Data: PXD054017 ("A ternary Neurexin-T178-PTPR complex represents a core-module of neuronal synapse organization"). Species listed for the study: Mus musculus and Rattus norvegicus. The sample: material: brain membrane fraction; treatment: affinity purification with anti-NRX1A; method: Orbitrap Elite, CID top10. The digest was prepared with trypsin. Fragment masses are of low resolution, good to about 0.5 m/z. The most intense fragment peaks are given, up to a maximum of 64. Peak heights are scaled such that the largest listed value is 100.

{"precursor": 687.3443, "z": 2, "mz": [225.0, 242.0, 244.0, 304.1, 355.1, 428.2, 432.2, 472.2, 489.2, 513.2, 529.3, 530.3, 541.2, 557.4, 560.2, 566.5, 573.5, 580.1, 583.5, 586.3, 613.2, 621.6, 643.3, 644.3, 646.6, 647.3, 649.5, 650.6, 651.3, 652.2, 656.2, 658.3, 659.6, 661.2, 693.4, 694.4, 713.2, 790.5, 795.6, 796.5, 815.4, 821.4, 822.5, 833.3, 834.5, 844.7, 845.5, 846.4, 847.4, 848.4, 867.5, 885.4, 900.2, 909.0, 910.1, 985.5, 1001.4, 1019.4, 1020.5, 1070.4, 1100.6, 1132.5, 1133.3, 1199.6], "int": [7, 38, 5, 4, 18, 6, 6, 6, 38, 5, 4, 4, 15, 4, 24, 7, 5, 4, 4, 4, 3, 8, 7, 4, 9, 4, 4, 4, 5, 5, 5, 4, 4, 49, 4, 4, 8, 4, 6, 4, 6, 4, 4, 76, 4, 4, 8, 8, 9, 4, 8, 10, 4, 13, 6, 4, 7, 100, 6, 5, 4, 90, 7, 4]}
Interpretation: LQIWD(+57.02)TAGQER (90%)
Intensity explained: 73%
Bonds covered: 9 of 10
Neutral mass: 1372.674 Da
Residues the ladder does not order: L1-Q2
Peak labels: [(1019.4, "y8"), (1132.5, "y9"), (833.3, "y7"), (661.2, "y6"), (242.0, "b2"), (489.2, "y4"), (560.2, "y5"), (355.1, "b3"), (541.2, "b4"), (885.4, "b7"), (713.2, "b5"), (867.5, "b7-H2O"), (1001.4, "y8-H2O"), (225.0, "b2-NH3"), (643.3, "y6-H2O"), (1133.3, "y9 isotope"), (1020.5, "y8 isotope"), (432.2, "y3"), (472.2, "y4-NH3"), (513.2, "a4"), (1070.4, "b9"), (304.1, "y2"), (1199.6, "b10"), (834.5, "y7 isotope")]